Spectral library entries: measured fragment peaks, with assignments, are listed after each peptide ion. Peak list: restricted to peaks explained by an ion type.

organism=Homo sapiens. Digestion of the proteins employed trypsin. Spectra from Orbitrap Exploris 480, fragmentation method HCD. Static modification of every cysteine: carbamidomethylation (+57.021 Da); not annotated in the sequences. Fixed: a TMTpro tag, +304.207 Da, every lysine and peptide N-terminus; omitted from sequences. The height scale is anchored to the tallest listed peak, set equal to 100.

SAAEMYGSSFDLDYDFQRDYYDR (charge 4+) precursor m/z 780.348
112.087 3.4 (imm(R-NH3))
120.081 27.2 (imm(F))
136.076 100.0 (imm(Y))
158.092 4.2 (y1-NH3)
175.119 36.5 (y1)
201.123 4.5 (internal DL-CO)
207.113 6.7 (internal SF-CO)
221.092 6.0 (internal YG)
229.118 4.4 (internal DL)
235.108 4.1 (internal SF)
263.102 4.0 (internal FD)
273.119 3.1 (y2-NH3)
279.097 3.0 (internal DY)
305.214 6.5 (tag ion)
350.134 4.6 (internal SFD)
392.246 9.1 (b1)
463.283 14.8 (b2)
506.325 3.1 (a3)
534.320 24.3 (b3)
581.767 20.1 (y8++)
616.272 17.1 (y4)
635.368 9.9 (a4)
663.362 86.8 (b4)
720.812 24.7 (y10++)
731.299 4.7 (y5)
766.407 4.3 (a5)
778.326 4.1 (y11++)
794.403 37.0 (b5)
834.867 13.5 (y12++)
870.374 3.3 (y6-NH3)
892.380 5.2 (y13++)
892.882 7.3 (y13++ 13C)
965.916 3.9 (y14++)
966.415 5.4 (y14++ 13C)
1009.430 3.7 (y15++)
1009.933 5.8 (y15++ 13C)
1052.946 3.0 (y16++)
1053.451 5.7 (y16++ 13C)
1081.458 7.6 (y17++)
1081.959 11.7 (y17++ 13C)
1145.499 4.0 (y8-NH3)
1260.528 3.3 (y9-NH3)
Assignment confidence: 99%

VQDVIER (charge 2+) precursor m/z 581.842
112.087 10.0 (imm(R-NH3))
158.092 15.1 (y1-NH3)
175.119 100.0 (y1)
287.135 9.6 (y2-NH3)
304.162 17.0 (y2)
305.214 38.9 (tag ion)
343.161 10.7 (internal QDV)
404.282 9.0 (b1)
516.314 37.2 (y4)
647.368 31.6 (b3)
Assignment confidence: 98%